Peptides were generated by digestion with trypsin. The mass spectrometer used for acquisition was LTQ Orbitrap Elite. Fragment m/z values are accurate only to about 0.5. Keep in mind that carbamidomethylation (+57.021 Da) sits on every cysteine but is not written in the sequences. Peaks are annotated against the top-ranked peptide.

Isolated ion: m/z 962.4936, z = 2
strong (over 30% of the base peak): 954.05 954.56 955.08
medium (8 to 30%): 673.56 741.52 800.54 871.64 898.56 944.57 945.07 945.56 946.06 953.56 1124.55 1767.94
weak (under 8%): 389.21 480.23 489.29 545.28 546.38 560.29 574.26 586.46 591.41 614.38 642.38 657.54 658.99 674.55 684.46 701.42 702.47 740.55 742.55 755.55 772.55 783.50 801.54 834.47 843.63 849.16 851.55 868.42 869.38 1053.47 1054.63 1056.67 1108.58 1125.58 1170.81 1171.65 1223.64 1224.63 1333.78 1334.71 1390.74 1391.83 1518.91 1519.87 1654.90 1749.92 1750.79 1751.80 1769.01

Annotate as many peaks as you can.
| m/z | ion |
|---|---|
| 953.56 | parent-H2O++ |
| 871.64 | b9 |
| 800.54 | b8 |
| 1124.55 | y11 |
| 1767.94 | y18 |
| 673.56 | a7 |
| 1223.64 | y12 |
| 772.55 | a8 |
| 801.54 | b8 isotope |
| 1224.63 | y12 isotope |
| 783.50 | b8-NH3 |
| 1056.67 | b11 |
| 1333.78 | b13 |
| 1125.58 | y11 isotope |
| 1769.01 | y18 isotope |
| 1334.71 | b13 isotope |
| 574.26 | y6-NH3 |
| 1390.74 | b14 |
| 701.42 | b7 |
| 1170.81 | b12 |
| 843.63 | a9 |
| 591.41 | y6 |
| 1053.47 | y10 |
| 1519.87 | b15 isotope |
| 1654.90 | y17 |
| 1518.91 | b15 |
| 868.42 | y8 |
| 684.46 | b7-NH3 |
| 1171.65 | b12 isotope |
| 389.21 | y4-NH3 |
| 1391.83 | b14 isotope |

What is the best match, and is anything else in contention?
RLGGGFIVAGQNYGQGSSR 0.99

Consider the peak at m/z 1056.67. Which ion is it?
m/z 1056.67 represents b11, namely the first 11 residues (RLGGGFIVAGQ), charge 1+.

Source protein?
Aconitate hydratase A (BAE27_13930, A0A1E7YSY6), residues 518 to 536.

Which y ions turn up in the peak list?
y6, y8, y10, y11, y12, y17 and y18.

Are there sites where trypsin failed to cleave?
1, located after R1.